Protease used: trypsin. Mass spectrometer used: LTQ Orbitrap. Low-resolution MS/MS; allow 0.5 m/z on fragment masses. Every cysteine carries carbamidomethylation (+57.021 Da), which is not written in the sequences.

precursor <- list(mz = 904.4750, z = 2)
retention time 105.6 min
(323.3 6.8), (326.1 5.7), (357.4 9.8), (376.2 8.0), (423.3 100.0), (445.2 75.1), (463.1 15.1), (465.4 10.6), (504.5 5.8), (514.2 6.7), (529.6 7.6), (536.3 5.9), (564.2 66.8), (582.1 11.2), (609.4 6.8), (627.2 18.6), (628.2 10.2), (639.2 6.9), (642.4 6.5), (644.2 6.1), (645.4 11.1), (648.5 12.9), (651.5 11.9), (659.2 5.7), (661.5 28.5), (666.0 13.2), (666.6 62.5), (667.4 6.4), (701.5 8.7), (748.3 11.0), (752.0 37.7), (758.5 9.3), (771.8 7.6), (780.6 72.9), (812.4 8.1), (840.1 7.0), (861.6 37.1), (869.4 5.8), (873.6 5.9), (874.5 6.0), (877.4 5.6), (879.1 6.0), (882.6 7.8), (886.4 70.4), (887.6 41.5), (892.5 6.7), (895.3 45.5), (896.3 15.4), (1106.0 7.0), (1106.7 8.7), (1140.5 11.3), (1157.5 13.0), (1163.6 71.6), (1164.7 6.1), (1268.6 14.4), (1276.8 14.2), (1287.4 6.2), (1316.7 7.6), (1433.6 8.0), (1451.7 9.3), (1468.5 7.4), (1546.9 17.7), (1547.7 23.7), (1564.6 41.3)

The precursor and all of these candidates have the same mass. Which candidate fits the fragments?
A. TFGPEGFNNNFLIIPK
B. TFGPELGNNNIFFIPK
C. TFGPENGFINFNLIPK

B: TFGPELGNNNIFFIPK.

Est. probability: 99%
Fragment matches: y3 = 357.4 | b5-H2O = 514.2 | b6-H2O = 627.2 | y11 2+ = 639.2 | b6 = 645.4 | y5 = 651.5 | y13 2+ = 752.0 | y14 2+ = 780.6 | prec-H2O 2+ = 895.3 | y9 = 1106.7 | b11-NH3 = 1140.5 | b11 = 1157.5 | y10 = 1163.6 | y10 iso1 = 1164.7 | y11 = 1276.8 | b13-H2O = 1433.6 | b13 = 1451.7 | b14-H2O = 1546.9 | b14-NH3 = 1547.7 | b14 = 1564.6